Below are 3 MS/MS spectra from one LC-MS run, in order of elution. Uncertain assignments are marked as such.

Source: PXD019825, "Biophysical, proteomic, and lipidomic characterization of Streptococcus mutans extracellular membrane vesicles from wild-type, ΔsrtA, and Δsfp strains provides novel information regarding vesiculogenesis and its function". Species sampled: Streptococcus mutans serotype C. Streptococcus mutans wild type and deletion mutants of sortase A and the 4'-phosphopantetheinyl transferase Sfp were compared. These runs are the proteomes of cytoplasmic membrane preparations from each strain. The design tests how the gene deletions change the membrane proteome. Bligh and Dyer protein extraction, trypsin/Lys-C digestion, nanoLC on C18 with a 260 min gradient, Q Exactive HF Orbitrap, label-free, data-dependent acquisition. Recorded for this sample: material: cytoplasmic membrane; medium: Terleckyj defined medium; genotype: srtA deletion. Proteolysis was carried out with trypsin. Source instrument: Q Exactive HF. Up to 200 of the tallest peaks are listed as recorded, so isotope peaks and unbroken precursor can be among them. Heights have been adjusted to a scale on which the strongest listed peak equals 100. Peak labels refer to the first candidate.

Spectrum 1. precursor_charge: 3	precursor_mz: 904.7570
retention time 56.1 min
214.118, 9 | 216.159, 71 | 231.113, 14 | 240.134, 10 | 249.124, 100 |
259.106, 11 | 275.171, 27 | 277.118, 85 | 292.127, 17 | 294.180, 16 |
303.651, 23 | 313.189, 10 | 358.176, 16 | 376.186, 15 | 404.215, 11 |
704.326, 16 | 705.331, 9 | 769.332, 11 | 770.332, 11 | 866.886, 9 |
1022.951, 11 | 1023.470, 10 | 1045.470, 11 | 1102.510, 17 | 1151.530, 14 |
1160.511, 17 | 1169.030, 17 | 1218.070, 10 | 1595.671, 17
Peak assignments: 275.17 (y2 +KQ), 404.22 (y3 +E), 866.89 (y14^2), 1218.07 (y20^2), 277.12 (b2 +EF), 376.19 (b3 +V), 259.11 (b2-H2O), 358.18 (b3-H2O), 249.12 (a2), 214.12 (int(VN)), 292.13 (int(YQ)), 313.19 (int(QAI))
Best candidate: EFVYQAIQHSDQYGVNQHYEKQ with an M+1 precursor
Estimated probability: 0.75
Alternatives: EFVYQAIQ[+0.9840]HSDQYGVNQHYEKQ (0.10)

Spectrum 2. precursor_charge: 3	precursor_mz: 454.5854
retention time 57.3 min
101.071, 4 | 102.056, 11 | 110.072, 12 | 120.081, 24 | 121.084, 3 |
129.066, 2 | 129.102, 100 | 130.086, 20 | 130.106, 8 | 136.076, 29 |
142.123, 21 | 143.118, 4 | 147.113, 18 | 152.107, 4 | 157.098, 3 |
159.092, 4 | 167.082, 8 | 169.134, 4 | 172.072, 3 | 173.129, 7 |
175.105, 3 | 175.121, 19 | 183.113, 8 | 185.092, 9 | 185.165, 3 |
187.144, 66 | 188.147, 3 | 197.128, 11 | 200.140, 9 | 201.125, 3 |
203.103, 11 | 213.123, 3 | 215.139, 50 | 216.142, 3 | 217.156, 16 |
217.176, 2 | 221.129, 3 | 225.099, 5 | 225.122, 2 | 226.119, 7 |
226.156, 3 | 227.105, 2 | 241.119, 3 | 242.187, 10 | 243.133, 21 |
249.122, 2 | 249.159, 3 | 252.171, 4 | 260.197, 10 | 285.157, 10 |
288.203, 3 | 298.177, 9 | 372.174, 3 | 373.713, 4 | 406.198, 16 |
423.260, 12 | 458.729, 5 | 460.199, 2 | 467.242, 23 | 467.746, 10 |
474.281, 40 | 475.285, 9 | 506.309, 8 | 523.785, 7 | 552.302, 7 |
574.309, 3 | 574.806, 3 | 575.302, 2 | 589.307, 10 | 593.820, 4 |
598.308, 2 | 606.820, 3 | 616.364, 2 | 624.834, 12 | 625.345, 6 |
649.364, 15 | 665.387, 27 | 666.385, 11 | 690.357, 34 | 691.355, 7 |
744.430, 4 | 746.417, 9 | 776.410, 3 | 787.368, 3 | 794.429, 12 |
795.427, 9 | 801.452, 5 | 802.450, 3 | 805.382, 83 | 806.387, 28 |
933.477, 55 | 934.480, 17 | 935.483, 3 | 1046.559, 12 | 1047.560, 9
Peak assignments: 175.12 (y1 +R), 288.20 (y2 +L), 474.28 (y3 +W), 589.31 (y4 +D), 690.36 (y5 +T), 805.38 (y6 +N[+0.9840]), 933.48 (y7 +K), 467.24 (y7^2), 1046.56 (y8 +L), 523.79 (y8^2), 574.31 (y9^2 +T), 624.83 (y10^2 +T), 215.14 (b2 +IT), 787.37 (y6-H2O), 458.73 (y7-NH3^2), 197.13 (b2-H2O), 298.18 (b3-H2O), 187.14 (a2), 185.09 (int(TT-H2O)), 203.10 (int(TT)), 242.19 (int(LK)), 159.09 (W immonium), 188.15 (a2+i), 216.14 (b2+i), 467.75 (y7^2+i), 475.29 (y3+i), 574.81 (y9^2+i), 691.36 (y5+i), 806.39 (y6+i), 934.48 (y7+i), 935.48 (y7+2i), 1047.56 (y8+i)
Best candidate: ITTLKN[+0.9840]TDWLR
Estimated probability: 0.99
Alternatives: nothing close

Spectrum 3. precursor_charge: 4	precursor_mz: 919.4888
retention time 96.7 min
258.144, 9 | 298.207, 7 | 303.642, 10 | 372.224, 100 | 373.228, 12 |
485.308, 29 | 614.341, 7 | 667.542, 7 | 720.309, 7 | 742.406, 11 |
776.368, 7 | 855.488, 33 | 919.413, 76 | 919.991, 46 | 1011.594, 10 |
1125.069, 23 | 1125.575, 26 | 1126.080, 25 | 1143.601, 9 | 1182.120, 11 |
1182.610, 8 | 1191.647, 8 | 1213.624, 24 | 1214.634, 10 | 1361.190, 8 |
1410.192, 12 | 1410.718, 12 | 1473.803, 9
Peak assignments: 372.22 (y3 +PQK), 614.34 (y5 +EI), 742.41 (y6 +Q), 855.49 (y7 +I), 1011.59 (y9 +GV), 1213.62 (y11 +DS), 485.31 (b4), 1473.80 (b14), 1125.07 (b21^2), 258.14 (y2-NH3), 373.23 (y3+i), 1125.58 (b21^2+i), 1126.08 (b21^2+2i), 1214.63 (y11+i)
Best candidate: IKKDPSTAADVFSLPHDQLGQLVDSGVIQEIPQK with an M+1 precursor
Estimated probability: 0.70
Alternatives: IKKDPSTAADVFSLPHDQ[+0.9840]LGQLVDSGVIQEIPQK (0.10); IKKDPSTAADVFSLPHDQLGQ[+0.9840]LVDSGVIQEIPQK (0.10)